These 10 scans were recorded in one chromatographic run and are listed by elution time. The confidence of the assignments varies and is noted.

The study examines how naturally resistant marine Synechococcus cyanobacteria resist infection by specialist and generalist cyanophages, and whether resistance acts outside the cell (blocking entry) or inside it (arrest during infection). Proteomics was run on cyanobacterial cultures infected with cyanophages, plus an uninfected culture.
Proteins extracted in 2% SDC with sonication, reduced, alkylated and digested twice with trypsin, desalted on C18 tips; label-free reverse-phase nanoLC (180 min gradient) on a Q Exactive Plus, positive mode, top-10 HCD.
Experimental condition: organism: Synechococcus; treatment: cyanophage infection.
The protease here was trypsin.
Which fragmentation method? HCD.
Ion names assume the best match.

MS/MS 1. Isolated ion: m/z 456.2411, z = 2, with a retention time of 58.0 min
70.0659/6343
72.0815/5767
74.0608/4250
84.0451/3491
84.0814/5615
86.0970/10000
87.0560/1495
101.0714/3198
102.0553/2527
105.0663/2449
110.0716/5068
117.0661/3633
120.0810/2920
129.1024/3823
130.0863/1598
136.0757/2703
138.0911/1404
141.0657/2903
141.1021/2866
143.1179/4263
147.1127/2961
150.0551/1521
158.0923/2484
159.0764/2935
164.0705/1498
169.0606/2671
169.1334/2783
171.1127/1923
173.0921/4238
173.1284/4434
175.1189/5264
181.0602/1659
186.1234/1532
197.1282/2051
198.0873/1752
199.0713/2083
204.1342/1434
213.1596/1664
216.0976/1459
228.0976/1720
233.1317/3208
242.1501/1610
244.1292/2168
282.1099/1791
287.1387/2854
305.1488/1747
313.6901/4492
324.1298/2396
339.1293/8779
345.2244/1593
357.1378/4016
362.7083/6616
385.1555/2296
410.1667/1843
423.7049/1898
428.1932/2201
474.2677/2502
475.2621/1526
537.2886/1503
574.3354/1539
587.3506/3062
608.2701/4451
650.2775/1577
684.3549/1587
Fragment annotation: 84.0451 -> imm(E-H2O) | 86.0970 -> imm(L/I) | 102.0553 -> imm(E) | 110.0716 -> imm(H) | 158.0923 -> y1-NH3 | 159.0764 -> a2 | 169.0606 -> b2-H2O | 175.1189 -> y1 | 324.1298 -> b3 | 345.2244 -> y3 | 362.7083 -> y6++ | 474.2677 -> y4 | 587.3506 -> y5
Likeliest peptide: GEHLEGLR via the M+1 peak [near certain, 99%]
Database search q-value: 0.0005
Order not shown by the fragments: G1-E2, G6-L7

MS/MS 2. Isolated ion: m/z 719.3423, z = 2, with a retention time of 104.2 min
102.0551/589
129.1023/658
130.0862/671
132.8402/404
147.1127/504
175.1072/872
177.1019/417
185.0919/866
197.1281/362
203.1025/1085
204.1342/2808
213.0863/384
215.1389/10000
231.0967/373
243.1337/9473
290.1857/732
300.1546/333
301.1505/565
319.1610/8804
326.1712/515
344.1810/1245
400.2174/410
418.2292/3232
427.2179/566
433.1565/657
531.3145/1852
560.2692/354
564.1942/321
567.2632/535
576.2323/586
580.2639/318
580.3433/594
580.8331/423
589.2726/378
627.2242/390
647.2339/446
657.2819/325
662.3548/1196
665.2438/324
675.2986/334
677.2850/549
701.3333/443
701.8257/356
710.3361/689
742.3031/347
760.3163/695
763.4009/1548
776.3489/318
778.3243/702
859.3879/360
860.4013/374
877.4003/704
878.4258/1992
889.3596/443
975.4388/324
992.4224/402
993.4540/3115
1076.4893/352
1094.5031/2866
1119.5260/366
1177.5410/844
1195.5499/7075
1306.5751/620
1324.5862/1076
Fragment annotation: 102.0551 -> imm(E) | 129.1023 -> y1-H2O | 130.0862 -> y1-NH3 | 147.1127 -> y1 | 175.1072 -> TT-CO internal | 185.0919 -> TT-H2O internal | 203.1025 -> TT internal | 204.1342 -> y2 | 213.0863 -> ET-H2O internal | 215.1389 -> a2 | 231.0967 -> ET internal | 243.1337 -> b2 | 301.1505 -> y3-H2O | 319.1610 -> y3 | 326.1712 -> b3-H2O | 344.1810 -> b3 | 400.2174 -> y4-H2O | 418.2292 -> y4 | 427.2179 -> b4-H2O | 433.1565 -> TTDD internal | 531.3145 -> y5 | 589.2726 -> y11-H2O++ | 662.3548 -> y6 | 710.3361 -> p-H2O++ | 763.4009 -> y7 | 878.4258 -> y8 | 889.3596 -> b8-H2O | 975.4388 -> y9-H2O | 993.4540 -> y9 | 1076.4893 -> y10-H2O | 1094.5031 -> y10 | 1119.5260 -> b10 | 1177.5410 -> y11-H2O | 1195.5499 -> y11 | 1306.5751 -> y12-H2O | 1324.5862 -> y12
Likeliest peptide: IETTDDTMLVN[Deamidated]GK [near certain, 99%]
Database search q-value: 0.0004
Order not shown by the fragments: none

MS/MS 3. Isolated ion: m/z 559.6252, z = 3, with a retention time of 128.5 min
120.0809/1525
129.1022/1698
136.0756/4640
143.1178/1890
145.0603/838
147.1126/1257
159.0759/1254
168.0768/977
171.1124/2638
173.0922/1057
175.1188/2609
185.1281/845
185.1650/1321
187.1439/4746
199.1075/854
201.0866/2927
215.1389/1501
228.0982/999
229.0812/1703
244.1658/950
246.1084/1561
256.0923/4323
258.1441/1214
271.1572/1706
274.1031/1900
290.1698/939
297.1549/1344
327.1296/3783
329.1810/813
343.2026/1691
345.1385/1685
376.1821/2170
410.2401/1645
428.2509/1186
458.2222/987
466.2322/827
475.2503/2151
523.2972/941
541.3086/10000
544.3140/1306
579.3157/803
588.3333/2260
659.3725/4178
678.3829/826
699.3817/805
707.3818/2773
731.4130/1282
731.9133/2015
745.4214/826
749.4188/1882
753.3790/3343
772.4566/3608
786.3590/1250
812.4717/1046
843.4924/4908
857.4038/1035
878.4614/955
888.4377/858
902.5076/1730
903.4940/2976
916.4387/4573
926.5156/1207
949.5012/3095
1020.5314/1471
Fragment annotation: 136.0756 -> imm(Y) | 175.1188 -> y1 | 258.1441 -> b2 | 329.1810 -> b3 | 458.2222 -> b4 | 544.3140 -> y4 | 707.3818 -> y5 | 786.3590 -> b7 | 857.4038 -> b8
Likeliest peptide: KEAEAAE[Carbamidomethyl]ALYQQIR [long shot, 30%] / KEAE[Carbamidomethyl]AAEALYQQIR [long shot, 5%]
The peaks do not settle the modification site.

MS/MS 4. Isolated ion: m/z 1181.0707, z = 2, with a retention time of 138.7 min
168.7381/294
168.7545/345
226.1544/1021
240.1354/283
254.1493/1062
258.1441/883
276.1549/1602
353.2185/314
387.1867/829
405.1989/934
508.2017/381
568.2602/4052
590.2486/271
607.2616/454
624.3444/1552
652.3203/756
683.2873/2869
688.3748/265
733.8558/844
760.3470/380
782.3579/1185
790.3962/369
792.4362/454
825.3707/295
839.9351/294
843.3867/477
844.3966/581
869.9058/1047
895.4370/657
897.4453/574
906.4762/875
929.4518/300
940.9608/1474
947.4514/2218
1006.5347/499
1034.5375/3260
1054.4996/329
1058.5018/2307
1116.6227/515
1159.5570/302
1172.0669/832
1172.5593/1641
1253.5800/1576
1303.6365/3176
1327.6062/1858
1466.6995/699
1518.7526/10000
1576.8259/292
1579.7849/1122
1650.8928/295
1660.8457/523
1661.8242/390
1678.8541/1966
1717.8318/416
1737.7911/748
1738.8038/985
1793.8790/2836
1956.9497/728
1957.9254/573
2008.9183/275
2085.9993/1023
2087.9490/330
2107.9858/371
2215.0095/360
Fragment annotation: 226.1544 -> a2 | 254.1493 -> b2 | 258.1441 -> y2-H2O | 276.1549 -> y2 | 353.2185 -> b3 | 387.1867 -> y3-H2O | 405.1989 -> y3 | 568.2602 -> y4 | 607.2616 -> y10-NH3++ | 624.3444 -> b5 | 652.3203 -> b12++ | 683.2873 -> y5 | 733.8558 -> b13++ | 782.3579 -> y6 | 790.3962 -> b14++ | 792.4362 -> b7 | 839.9351 -> b15++ | 895.4370 -> y7 | 897.4453 -> b16++ | 906.4762 -> b8 | 947.4514 -> y16++ | 1006.5347 -> a9 | 1034.5375 -> b9 | 1054.4996 -> y18++ | 1058.5018 -> y8 | 1172.0669 -> p-H2O++ | 1172.5593 -> p-NH3++ | 1303.6365 -> b12 | 1327.6062 -> y11 | 1466.6995 -> b13 | 1579.7849 -> b14 | 1660.8457 -> b15-H2O | 1661.8242 -> b15-NH3 | 1678.8541 -> b15 | 1737.7911 -> y15 | 1738.8038 -> y15 isotope | 1793.8790 -> b16 | 1956.9497 -> b17 | 2008.9183 -> y17 | 2085.9993 -> b18 | 2107.9858 -> y18 | 2215.0095 -> b19
Likeliest peptide: [Carbamidomethyl]-PVVDRPANQPGDYLVDYEEK [long shot, 35%]

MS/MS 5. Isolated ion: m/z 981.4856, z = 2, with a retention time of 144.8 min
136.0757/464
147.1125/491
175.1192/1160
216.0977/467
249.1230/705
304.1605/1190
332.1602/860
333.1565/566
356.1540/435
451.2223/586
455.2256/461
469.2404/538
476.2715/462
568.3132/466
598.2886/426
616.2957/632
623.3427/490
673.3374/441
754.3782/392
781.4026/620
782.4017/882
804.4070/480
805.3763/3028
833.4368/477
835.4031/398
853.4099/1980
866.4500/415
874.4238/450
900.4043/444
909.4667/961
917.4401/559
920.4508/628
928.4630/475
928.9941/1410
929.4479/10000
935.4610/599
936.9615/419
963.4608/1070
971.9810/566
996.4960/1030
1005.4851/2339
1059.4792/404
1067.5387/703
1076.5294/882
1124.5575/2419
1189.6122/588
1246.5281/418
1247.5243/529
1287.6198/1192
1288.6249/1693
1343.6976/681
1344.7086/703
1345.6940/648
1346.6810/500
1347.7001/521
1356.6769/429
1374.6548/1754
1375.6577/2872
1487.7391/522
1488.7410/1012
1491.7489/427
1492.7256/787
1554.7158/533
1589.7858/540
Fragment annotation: 136.0757 -> imm(Y) | 147.1125 -> y1 | 216.0977 -> GAS internal | 455.2256 -> b5-H2O | 476.2715 -> y4 | 568.3132 -> b6-H2O | 623.3427 -> y5 | 781.4026 -> y7 | 782.4017 -> y7 isotope | 909.4667 -> y9 | 971.9810 -> p-NH3++ | 996.4960 -> y10 | 1067.5387 -> y11 | 1124.5575 -> y12 | 1287.6198 -> y13 | 1288.6249 -> y13 isotope | 1374.6548 -> y14 | 1375.6577 -> y14 isotope | 1487.7391 -> y15 | 1488.7410 -> y15 isotope | 1554.7158 -> b17-NH3
Likeliest peptide: VGSQTLSYGASGAGTFSLEK via the M+2 peak [near certain, 99%]
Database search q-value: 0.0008
Order not shown by the fragments: V1-T5, G12-A13, G14-T15, S17-E19

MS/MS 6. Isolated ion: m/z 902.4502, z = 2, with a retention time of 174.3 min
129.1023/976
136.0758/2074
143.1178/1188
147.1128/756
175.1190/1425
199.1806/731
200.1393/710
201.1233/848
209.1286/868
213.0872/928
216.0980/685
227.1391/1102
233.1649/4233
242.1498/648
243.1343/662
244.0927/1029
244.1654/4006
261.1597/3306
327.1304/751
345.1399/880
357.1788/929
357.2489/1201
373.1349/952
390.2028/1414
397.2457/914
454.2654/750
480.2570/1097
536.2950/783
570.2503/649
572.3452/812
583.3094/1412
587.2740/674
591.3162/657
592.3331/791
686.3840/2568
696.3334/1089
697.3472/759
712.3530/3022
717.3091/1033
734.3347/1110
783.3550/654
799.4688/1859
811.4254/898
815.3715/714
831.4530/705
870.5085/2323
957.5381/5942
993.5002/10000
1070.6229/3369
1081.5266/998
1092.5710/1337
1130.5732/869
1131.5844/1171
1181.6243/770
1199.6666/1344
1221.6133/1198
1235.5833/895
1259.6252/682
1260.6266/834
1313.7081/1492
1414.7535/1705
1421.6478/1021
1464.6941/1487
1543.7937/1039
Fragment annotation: 143.1178 -> a2 | 175.1190 -> y1 | 242.1498 -> b3 | 357.1788 -> b4 | 1130.5732 -> y10 | 1131.5844 -> y10 isotope | 1259.6252 -> y11 | 1260.6266 -> y11 isotope
Likeliest peptide: GLADWEAQEADLQLSR via the M+2 peak [toss-up, 50%] / SLPRNGSREEVFEAGR [long shot, 10%]
Different peptides fit this precursor.

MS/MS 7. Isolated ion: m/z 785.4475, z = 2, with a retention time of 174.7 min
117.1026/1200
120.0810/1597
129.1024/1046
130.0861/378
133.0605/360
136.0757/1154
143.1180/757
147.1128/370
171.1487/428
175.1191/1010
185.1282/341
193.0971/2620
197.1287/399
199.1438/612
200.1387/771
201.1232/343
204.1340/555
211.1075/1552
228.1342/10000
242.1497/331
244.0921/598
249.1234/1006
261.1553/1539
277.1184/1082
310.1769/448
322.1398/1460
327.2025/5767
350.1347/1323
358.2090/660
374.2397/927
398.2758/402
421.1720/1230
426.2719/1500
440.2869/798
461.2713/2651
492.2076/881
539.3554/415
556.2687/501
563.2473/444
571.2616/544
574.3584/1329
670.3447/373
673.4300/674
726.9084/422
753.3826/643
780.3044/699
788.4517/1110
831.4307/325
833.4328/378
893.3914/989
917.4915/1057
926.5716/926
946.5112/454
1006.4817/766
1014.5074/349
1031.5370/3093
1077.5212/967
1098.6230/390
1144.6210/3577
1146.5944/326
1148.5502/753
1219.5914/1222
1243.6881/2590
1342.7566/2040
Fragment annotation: no ion series assigned
Likeliest peptide: none found

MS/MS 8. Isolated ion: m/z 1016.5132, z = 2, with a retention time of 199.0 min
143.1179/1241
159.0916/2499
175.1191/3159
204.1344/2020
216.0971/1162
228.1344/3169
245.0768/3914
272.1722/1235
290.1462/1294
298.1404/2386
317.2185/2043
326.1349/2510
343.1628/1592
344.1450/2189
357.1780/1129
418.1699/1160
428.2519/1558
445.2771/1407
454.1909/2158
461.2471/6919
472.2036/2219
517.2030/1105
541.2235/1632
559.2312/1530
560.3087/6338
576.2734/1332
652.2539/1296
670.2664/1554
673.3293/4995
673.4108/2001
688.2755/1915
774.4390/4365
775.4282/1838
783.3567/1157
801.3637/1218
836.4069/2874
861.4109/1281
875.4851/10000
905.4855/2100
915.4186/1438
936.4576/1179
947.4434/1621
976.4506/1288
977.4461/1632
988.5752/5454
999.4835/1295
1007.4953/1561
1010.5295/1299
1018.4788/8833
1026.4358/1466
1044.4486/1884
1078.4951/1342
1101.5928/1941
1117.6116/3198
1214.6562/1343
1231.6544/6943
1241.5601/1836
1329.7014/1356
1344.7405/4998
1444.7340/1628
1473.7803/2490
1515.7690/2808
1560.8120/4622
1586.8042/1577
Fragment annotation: no ion series assigned
Likeliest peptide: none found

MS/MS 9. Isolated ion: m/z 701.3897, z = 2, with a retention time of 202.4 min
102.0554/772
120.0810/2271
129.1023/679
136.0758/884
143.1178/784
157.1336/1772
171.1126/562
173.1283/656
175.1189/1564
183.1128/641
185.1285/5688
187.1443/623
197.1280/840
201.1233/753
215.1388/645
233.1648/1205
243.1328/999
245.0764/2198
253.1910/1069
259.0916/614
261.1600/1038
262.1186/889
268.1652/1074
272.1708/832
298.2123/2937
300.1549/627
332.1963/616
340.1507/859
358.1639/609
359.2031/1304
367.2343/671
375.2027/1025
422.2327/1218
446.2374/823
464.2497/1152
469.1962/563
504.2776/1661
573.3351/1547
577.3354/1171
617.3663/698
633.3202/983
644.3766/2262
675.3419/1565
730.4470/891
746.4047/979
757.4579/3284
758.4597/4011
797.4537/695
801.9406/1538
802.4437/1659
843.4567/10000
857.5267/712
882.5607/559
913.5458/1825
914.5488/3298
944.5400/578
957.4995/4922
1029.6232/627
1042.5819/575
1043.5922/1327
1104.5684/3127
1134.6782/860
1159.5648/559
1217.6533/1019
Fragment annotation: 102.0554 -> imm(E) | 120.0810 -> imm(F) | 157.1336 -> a2 | 175.1189 -> y1 | 185.1285 -> b2 | 187.1443 -> TI-CO internal | 197.1280 -> TI-H2O internal | 215.1388 -> TI internal | 233.1648 -> LF-CO internal | 243.1328 -> IE internal | 261.1600 -> LF internal | 262.1186 -> FN internal | 298.2123 -> b3 | 332.1963 -> ALF internal | 375.2027 -> LFN internal | 422.2327 -> y7++ | 446.2374 -> ALFN internal | 504.2776 -> y4 | 633.3202 -> y5 | 746.4047 -> y6 | 843.4567 -> y7 | 957.4995 -> y8 | 1104.5684 -> y9 | 1217.6533 -> y10
Likeliest peptide: IALFNPIETIS[Formyl]R [toss-up, 55%] / IALFNPIET[Formyl]ISR [long shot, 30%]
The peaks do not settle the modification site.

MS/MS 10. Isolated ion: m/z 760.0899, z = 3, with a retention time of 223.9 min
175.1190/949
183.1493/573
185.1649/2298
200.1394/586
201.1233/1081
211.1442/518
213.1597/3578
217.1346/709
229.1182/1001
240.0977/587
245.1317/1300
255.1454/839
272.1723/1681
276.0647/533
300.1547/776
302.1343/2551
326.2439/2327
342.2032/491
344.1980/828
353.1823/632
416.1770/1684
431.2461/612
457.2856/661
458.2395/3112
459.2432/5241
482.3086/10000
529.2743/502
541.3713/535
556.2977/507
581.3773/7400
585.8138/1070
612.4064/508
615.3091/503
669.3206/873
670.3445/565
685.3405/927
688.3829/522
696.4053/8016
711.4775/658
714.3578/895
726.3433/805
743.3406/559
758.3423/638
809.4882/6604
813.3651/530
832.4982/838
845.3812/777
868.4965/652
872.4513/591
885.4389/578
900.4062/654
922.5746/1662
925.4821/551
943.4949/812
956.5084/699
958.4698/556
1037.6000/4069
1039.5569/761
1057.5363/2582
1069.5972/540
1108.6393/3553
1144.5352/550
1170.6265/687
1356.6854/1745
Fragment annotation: 175.1190 -> y1 | 183.1493 -> PL-CO internal | 185.1649 -> a2 | 201.1233 -> DI-CO internal | 211.1442 -> PL internal | 213.1597 -> b2 | 229.1182 -> DI internal | 245.1317 -> LM internal | 255.1454 -> y2-NH3 | 272.1723 -> y2 | 300.1547 -> IAD internal | 326.2439 -> b3 | 342.2032 -> DII internal | 344.1980 -> VLM internal | 457.2856 -> b4 | 482.3086 -> y4 | 581.3773 -> y5 | 696.4053 -> y6 | 809.4882 -> y7 | 872.4513 -> b9 | 922.5746 -> y8 | 925.4821 -> b10-H2O | 943.4949 -> b10 | 1037.6000 -> y9 | 1057.5363 -> b11 | 1108.6393 -> y10 | 1170.6265 -> b12 | 1356.6854 -> b14
Likeliest peptide: IVLMSSGPSANIADIIDVPLPR [near certain, 99%]
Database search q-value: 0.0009
Order not shown by the fragments: I1-V2, S5-S9, P19-L20